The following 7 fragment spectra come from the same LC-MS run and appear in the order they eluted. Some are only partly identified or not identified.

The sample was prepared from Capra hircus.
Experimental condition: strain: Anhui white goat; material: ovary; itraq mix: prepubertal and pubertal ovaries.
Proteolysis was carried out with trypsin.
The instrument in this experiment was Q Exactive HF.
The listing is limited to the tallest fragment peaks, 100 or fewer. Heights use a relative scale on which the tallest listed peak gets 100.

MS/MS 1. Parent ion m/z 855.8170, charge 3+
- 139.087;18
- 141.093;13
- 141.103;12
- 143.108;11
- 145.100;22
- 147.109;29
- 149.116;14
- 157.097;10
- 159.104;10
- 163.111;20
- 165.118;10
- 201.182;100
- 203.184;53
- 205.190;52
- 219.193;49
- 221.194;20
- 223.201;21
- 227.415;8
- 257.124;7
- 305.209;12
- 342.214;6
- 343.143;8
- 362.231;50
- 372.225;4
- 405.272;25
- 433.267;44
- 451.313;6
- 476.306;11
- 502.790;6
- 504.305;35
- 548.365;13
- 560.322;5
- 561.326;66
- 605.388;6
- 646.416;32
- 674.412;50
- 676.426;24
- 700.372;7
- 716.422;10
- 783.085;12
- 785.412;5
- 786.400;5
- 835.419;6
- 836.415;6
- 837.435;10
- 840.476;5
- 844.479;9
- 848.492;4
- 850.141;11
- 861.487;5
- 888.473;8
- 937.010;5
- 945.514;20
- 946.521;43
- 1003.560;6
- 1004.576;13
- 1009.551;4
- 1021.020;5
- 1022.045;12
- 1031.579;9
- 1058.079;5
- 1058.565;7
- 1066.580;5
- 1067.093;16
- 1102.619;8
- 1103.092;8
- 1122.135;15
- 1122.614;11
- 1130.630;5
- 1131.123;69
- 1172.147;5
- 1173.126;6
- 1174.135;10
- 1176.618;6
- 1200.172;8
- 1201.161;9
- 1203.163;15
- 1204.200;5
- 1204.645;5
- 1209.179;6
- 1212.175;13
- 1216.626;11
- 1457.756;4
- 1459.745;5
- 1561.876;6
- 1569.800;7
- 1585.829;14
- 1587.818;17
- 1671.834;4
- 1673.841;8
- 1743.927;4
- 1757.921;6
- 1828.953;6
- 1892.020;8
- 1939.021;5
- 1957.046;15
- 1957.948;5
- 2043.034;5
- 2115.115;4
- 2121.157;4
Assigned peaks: y1 at 451.31, y2 at 548.37, y3 at 605.39, y4 at 676.43, y7 at 1004.58, y7++ at 502.79, y9 at 1176.62, y11++ at 861.49, y13 at 1892.02, y13++ at 946.52, y15++ at 1031.58, y16++ at 1067.09, y17++ at 1102.62, b1 at 362.23, b2 at 433.27, b3 at 504.31, b4 at 561.33, b5 at 674.41, b7 at 844.48, b11 at 1561.88, b14++ at 945.51, b16++ at 1009.55, b17 at 2115.12, b17++ at 1058.08, y16-NH3++ at 1058.57, b14-NH3++ at 937.01, a2 at 405.27, a3 at 476.31, a5 at 646.42, parent-NH3+++ at 850.14, int. P(+15.99)GP(+15.99)K(+304.21) at 716.42, int. P(+15.99)GP(+15.99)K(+304.21)GD at 888.47, cleaved tag at 305.21
Peptide candidates:
1. (+304.21)-GAAGLP(+15.99)GP(+15.99)K(+304.21)GDRGDAGPK(+304.21) (prob. 75%)

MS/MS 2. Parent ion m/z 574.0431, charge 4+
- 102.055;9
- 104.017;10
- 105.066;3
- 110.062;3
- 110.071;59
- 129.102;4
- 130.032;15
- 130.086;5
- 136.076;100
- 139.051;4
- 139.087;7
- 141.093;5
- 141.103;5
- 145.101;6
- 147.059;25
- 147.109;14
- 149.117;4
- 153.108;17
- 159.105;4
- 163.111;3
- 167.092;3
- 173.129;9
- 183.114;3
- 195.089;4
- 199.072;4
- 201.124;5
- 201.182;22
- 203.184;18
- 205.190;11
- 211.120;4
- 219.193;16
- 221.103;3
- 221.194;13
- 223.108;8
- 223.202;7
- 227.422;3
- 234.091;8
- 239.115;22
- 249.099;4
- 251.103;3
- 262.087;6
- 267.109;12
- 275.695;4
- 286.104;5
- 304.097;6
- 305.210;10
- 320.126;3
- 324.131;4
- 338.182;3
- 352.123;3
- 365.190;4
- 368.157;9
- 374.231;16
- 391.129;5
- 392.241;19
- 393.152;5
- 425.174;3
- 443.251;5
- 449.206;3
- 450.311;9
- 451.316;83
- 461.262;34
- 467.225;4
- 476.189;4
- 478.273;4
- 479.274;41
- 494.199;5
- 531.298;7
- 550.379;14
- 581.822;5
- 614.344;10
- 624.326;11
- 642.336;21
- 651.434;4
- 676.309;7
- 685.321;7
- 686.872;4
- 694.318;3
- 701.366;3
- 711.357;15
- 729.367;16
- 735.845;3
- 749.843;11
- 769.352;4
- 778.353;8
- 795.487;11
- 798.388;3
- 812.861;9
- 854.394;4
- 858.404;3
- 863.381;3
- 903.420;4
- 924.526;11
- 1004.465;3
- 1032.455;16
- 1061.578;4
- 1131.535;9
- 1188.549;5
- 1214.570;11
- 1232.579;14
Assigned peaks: y1 at 451.32, y2 at 550.38, y2++ at 275.70, y3 at 651.43, y5 at 795.49, y6 at 924.53, y7 at 1061.58, y7++ at 531.30, y8++ at 581.82, b1 at 392.24, b2 at 479.27, b3 at 642.34, b4 at 729.37, b5 at 903.42, b6 at 1032.46, b7 at 1131.54, b8 at 1232.58, b9++ at 685.32, b10++ at 749.84, b11++ at 778.35, y10-H2O++ at 686.87, b2-H2O at 461.26, b3-H2O at 624.33, b4-H2O at 711.36, b8-H2O at 1214.57, b9-H2O++ at 676.31, b11-H2O++ at 769.35, b12-H2O++ at 812.86, b13-H2O++ at 863.38, a3 at 614.34, a6 at 1004.47, int. VT-CO at 173.13, int. VT-H2O at 183.11, int. VT at 201.12, int. TH-CO at 211.12, int. TH-H2O at 221.10, int. SY-CO at 223.11, int. SC(+71.04)-CO at 234.09, int. TH at 239.12, int. HE-H2O at 249.10, int. SY at 251.10, int. SC(+71.04) at 262.09, int. HE at 267.11, int. C(+71.04)E at 304.10, int. HEG at 324.13, int. VTH at 338.18, int. THE at 368.16, int. SC(+71.04)E at 391.13, int. THEG at 425.17, int. EVTH at 467.23, immonium E at 102.06, immonium H at 110.07, immonium Y at 136.08, cleaved tag at 305.21
Peptide candidates:
1. (+304.21)-SSYSC(+71.04)EVTHEGSTVK(+304.21) (prob. 90%)

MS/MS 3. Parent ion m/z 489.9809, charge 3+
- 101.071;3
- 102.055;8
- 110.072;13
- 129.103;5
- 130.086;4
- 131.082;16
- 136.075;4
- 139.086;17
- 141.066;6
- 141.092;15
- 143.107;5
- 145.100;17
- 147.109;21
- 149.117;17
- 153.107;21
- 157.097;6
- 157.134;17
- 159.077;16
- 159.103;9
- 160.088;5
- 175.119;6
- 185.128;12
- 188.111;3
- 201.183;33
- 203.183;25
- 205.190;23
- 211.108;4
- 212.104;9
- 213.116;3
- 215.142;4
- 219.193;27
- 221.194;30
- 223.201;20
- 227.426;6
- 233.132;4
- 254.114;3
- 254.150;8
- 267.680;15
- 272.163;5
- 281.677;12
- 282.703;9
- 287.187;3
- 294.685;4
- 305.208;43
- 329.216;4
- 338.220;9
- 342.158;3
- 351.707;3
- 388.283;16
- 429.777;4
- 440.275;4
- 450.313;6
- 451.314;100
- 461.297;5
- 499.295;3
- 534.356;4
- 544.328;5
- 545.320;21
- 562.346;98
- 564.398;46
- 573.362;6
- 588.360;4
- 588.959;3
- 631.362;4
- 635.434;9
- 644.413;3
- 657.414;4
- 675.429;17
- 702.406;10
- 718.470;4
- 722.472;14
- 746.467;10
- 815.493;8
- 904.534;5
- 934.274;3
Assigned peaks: y1 at 451.31, y2 at 564.40, y2++ at 282.70, y3 at 635.43, y4 at 722.47, b2 at 562.35, b2++ at 281.68, b3 at 675.43, b3++ at 338.22, b4 at 746.47, b6 at 904.53, b2-NH3 at 545.32, b3-H2O at 657.41, b3-H2O++ at 329.22, b5-H2O at 815.49, a2 at 534.36, a4 at 718.47, immonium E at 102.06, cleaved tag at 305.21
Peptide candidates:
1. K(+304.21)ELASALK(+304.21) (prob. 75%)
2. (+304.21)-KELASALK(+304.21) (prob. 10%)

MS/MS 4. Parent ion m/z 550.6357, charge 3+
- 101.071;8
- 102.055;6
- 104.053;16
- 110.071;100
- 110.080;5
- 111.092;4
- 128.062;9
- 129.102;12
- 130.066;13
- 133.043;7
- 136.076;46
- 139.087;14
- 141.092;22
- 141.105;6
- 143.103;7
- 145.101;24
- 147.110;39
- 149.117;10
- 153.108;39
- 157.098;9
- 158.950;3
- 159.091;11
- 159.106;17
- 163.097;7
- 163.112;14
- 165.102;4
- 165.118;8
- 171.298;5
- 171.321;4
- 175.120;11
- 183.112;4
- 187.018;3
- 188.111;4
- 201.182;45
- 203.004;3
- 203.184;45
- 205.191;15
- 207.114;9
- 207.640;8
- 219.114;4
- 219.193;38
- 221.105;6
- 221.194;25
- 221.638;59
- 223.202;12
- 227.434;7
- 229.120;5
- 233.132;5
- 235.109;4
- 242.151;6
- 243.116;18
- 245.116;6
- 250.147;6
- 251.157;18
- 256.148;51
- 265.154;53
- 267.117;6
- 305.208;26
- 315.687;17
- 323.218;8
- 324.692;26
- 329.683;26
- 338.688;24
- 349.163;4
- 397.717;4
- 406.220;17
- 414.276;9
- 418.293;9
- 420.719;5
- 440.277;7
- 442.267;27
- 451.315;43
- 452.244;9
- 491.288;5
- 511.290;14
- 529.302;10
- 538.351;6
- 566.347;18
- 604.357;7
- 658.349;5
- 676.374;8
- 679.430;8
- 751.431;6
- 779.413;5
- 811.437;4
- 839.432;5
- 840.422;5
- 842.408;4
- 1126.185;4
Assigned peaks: y1 at 451.32, y2 at 566.35, y3 at 679.43, b1 at 442.27, b1++ at 221.64, b2 at 529.30, b2++ at 265.15, b3 at 676.37, b3++ at 338.69, b4 at 839.43, b2-H2O at 511.29, b2-H2O++ at 256.15, b3-H2O at 658.35, b3-H2O++ at 329.68, a1 at 414.28, a4 at 811.44, immonium M at 104.05, immonium H at 110.07, immonium Y at 136.08
Peptide candidates:
1. (+304.21)-HSFYMLDK(+304.21) as its M+1 isotope (prob. 99%)

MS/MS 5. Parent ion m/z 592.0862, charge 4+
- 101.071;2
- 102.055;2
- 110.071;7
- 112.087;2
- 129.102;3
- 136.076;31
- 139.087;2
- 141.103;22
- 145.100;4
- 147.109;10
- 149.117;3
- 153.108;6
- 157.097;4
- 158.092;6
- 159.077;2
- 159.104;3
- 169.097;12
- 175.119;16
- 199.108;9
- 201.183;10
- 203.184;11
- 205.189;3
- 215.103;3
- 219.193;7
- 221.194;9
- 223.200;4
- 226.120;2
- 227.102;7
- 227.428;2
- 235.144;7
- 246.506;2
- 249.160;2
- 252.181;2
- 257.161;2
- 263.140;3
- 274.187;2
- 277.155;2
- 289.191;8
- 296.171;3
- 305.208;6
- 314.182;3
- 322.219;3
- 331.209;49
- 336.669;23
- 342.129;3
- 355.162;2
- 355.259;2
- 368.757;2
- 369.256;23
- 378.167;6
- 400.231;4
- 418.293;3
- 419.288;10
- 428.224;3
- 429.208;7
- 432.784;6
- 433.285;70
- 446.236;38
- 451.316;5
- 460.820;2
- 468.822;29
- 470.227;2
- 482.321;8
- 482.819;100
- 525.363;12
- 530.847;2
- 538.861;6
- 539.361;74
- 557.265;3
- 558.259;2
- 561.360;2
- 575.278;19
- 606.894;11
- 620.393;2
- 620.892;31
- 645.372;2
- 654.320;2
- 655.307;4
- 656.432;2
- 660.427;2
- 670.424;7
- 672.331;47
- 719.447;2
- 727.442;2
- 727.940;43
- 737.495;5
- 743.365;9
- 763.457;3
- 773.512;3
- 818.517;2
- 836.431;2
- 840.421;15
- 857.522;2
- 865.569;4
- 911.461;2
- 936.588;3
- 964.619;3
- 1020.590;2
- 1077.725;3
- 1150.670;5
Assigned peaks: y1 at 175.12, y2 at 274.19, y3 at 331.21, y4 at 446.24, y5 at 575.28, y6 at 672.33, y6++ at 336.67, y7 at 743.37, y8 at 840.42, y9 at 911.46, b1++ at 369.26, b2 at 865.57, b2++ at 433.29, b3++ at 482.82, b4 at 1077.73, b4++ at 539.36, b5++ at 620.89, b6++ at 670.42, b7++ at 727.94, b8++ at 763.46, y1-NH3 at 158.09, y2-NH3 at 257.16, y3-NH3 at 314.18, y4-H2O at 428.22, y4-NH3 at 429.21, y5-H2O at 557.27, y5-NH3 at 558.26, y6-H2O at 654.32, y6-NH3 at 655.31, b4-NH3++ at 530.85, int. GV-CO at 129.10, int. AP-CO at 141.10, int. GV at 157.10, int. AP at 169.10, int. PE-CO at 199.11, int. VD at 215.10, int. PE at 227.10, int. YV-CO at 235.14, int. IY-CO at 249.16, int. YV at 263.14, int. IY at 277.16, int. PEN(+0.98) at 342.13, int. DAPA at 355.16, int. YVD at 378.17, immonium Q at 101.07, immonium E at 102.06, immonium R-NH3 at 112.09, immonium Y at 136.08
Peptide candidates:
1. (+304.21)-K(+304.21)QVIYVDAPAPEN(+0.98)GVR (prob. 99%)

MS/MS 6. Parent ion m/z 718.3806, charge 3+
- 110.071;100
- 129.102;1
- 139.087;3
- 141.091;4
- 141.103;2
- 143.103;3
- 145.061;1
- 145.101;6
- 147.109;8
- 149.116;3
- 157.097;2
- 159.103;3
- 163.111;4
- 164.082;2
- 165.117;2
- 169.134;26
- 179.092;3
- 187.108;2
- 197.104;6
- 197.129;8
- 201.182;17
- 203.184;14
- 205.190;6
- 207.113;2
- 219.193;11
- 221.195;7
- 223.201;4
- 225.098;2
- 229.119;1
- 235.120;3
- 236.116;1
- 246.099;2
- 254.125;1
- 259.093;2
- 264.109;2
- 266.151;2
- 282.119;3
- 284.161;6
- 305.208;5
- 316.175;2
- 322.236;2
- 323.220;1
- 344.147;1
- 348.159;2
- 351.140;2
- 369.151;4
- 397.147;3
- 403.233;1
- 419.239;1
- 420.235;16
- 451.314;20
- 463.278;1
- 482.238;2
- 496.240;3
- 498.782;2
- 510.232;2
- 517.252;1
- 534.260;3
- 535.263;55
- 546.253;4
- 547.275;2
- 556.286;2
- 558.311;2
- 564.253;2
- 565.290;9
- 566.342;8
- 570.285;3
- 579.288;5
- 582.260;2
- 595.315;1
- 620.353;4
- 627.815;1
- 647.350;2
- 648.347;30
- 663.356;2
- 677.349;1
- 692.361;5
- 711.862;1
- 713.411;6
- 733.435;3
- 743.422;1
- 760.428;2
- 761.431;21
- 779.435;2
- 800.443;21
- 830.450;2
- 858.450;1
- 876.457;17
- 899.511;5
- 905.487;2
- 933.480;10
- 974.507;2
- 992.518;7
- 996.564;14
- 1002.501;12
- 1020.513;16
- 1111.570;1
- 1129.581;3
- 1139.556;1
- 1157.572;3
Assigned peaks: y1 at 451.31, y2 at 566.34, y3 at 713.41, y4 at 800.44, y5 at 899.51, y6 at 996.56, y6++ at 498.78, b1 at 420.24, b2 at 535.26, b3 at 648.35, b4 at 761.43, b5 at 876.46, b6 at 933.48, b7 at 1020.51, b8 at 1157.57, b8++ at 579.29, b9++ at 627.82, b10++ at 677.35, y7-H2O++ at 558.31, b2-H2O at 517.25, b4-H2O at 743.42, b5-H2O at 858.45, b7-H2O at 1002.50, b8-H2O at 1139.56, b8-H2O++ at 570.29, b11-H2O++ at 711.86, a3 at 620.35, a4 at 733.44, a6 at 905.49, a7 at 992.52, a8 at 1129.58, int. GS at 145.06, int. PV-CO at 169.13, int. VS at 187.11, int. SH-CO at 197.10, int. PV at 197.13, int. SH at 225.10, int. DI at 229.12, int. HP at 235.12, int. GSH-H2O at 264.11, int. PVS-H2O at 266.15, int. GSH at 282.12, int. PVS at 284.16, int. N(+0.98)GSH at 397.15, int. PVSFD at 546.25, immonium H at 110.07
Peptide candidates:
1. (+304.21)-DDILN(+0.98)GSHPVSFDK(+304.21) (prob. 99%)

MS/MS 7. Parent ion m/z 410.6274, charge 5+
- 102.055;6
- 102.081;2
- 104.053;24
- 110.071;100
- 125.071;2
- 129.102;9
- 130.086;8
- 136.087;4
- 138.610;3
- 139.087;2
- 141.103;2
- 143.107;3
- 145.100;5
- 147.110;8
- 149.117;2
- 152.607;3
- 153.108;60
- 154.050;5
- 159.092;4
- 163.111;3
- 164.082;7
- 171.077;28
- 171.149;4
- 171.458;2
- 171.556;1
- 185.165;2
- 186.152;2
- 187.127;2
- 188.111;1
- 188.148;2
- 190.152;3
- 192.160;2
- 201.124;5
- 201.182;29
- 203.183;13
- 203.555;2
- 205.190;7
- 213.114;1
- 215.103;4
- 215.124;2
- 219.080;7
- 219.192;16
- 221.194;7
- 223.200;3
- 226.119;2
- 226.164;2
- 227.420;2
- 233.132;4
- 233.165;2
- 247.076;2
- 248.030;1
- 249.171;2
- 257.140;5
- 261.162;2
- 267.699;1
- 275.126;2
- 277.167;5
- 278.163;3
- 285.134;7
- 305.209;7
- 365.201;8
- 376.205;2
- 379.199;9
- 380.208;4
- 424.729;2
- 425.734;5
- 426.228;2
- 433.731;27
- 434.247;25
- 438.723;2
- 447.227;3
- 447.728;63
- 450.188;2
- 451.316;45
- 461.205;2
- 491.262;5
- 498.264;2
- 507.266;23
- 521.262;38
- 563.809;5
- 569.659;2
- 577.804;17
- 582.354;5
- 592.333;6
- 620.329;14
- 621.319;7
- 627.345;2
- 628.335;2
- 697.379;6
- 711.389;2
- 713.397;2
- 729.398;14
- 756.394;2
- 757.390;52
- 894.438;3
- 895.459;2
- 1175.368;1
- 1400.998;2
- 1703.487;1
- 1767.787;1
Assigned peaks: y1 at 451.32, y1++ at 226.16, y2 at 582.35, y3 at 697.38, b1 at 434.25, b2 at 620.33, b3 at 757.39, b3++ at 379.20, b4 at 894.44, b4++ at 447.73, b5++ at 521.26, b6++ at 577.80, b7++ at 627.35, b4-H2O++ at 438.72, a2 at 592.33, a3 at 729.40, int. VN(+0.98) at 215.10, int. N(+0.98)M-CO at 219.08, int. N(+0.98)M at 247.08, int. HF-CO at 257.14, int. HH at 275.13, int. HF at 285.13, int. WHH at 461.21, immonium E at 102.06, immonium M at 104.05, immonium H at 110.07, immonium W at 159.09, cleaved tag at 305.21
Peptide candidates:
1. (+304.21)-EWHHFLVVN(+0.98)MK(+304.21) (prob. 90%)